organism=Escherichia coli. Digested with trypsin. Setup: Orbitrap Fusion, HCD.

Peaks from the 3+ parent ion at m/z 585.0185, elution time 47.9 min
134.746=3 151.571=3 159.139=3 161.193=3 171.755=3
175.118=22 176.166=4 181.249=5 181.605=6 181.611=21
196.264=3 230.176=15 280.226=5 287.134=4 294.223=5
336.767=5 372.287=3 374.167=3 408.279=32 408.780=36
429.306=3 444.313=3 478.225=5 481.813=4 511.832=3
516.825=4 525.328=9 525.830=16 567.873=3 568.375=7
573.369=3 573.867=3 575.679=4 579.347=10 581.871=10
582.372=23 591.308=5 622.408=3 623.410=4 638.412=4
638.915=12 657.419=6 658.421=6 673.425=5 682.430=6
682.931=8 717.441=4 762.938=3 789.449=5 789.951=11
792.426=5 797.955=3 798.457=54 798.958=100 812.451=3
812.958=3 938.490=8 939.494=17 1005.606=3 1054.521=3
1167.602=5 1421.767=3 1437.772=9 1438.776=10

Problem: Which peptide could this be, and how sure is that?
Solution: (tmt)-K(tmt)IDFSLISSER
How sure: secure

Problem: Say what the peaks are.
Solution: 175.118 y1; 287.134 y2-NH3; 294.223 b1 2+; 374.167 y3-NH3; 408.279 b3 2+; 478.225 y4; 481.813 b4 2+; 525.328 b5 2+; 579.347 precursor-NH3 3+; 581.871 b6 2+; 591.308 y5; 638.412 b7 2+; 673.425 b8-NH3 2+; 789.951 b10 2+; 938.490 y8